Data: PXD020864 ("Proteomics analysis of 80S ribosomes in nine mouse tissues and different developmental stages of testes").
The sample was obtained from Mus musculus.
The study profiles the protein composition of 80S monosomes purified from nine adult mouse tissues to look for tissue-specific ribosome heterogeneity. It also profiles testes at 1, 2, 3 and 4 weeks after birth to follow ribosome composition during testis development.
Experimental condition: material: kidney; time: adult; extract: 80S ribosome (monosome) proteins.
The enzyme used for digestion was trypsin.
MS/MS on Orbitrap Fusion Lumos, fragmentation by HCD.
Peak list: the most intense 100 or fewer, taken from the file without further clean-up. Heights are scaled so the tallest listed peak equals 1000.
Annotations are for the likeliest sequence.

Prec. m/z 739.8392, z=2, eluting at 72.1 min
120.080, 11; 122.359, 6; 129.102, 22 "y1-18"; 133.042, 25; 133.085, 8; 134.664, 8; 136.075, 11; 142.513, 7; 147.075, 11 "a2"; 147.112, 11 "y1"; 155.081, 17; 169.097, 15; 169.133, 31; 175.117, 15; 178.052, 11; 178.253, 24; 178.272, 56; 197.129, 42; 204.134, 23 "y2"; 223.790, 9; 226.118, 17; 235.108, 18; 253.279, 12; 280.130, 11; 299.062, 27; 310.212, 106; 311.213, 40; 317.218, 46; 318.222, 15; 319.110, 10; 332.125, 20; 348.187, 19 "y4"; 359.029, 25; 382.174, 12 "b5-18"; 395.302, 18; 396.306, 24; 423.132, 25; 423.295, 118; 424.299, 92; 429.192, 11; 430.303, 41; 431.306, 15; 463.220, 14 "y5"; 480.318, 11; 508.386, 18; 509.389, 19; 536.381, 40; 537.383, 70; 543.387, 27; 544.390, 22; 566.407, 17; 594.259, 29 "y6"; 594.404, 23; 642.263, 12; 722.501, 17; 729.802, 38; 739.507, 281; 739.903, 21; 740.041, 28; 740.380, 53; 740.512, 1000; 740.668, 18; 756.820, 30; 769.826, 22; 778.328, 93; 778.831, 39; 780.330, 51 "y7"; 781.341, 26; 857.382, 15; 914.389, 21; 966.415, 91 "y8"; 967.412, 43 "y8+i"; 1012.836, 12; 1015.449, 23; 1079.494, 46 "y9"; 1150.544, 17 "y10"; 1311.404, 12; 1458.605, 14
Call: SSGPALWWMN[Deamidated]GSGK (confidence 99%)
Modified residues: deamidation on N10
Molecular formula: C66H95N17O20S
Calculated mass: 1477.6660 Da
Error: -1.5 ppm
Bond coverage: 9 of 13
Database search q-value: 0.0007
Species: Mus musculus
Measured neutral mass: 1477.664 Da
Order not shown by the fragments: S1-P4, G11-S12